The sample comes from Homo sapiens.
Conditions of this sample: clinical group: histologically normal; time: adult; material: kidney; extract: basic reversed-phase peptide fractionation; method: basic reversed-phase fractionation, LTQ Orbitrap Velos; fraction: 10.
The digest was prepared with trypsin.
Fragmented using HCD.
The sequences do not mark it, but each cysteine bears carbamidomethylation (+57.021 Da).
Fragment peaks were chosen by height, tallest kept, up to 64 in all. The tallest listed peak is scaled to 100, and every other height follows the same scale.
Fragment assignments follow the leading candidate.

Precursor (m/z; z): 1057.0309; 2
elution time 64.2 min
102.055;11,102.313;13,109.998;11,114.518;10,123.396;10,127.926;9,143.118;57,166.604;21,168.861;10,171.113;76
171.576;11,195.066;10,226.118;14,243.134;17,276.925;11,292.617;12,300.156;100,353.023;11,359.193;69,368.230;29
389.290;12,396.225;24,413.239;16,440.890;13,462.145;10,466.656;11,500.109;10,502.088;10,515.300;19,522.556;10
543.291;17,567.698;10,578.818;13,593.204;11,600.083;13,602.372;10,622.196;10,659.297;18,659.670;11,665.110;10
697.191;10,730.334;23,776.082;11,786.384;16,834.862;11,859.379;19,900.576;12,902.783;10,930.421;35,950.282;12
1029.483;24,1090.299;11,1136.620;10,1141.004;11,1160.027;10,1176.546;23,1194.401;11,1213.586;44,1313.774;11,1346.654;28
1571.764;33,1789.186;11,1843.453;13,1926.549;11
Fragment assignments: [(359.19, "y3"), (659.30, "y7"), (730.33, "y8"), (859.38, "y9"), (930.42, "y10"), (1029.48, "y11"), (1176.55, "y12"), (1346.65, "y14"), (1571.76, "y17"), (786.38, "y17^2"), (171.11, "b2"), (300.16, "b3"), (413.24, "b4"), (143.12, "a2"), (226.12, "internal PGA"), (243.13, "internal LE"), (396.23, "internal PGAGL"), (543.29, "internal PGAGLF"), (102.06, "immonium E")]
Ranking:
1) GLELEPGAGLFVAQ[+0.9840]AGGADPDK (0.99)
Molecular formula: C93H145N23O33
Calculated monoisotopic mass: 2112.0375 Da
Backbone bonds with an ion: 12 of 21
Protein match: Collagen alpha-1(XVIII) chain (COL18A1, P39060)
Protein positions: 609-630
Protein's organism: Homo sapiens
Precursor neutral mass: 2112.047 Da
Stretches of unproven order: G1-L2, P6-A8, G9-L10, G16-D19, P20-K22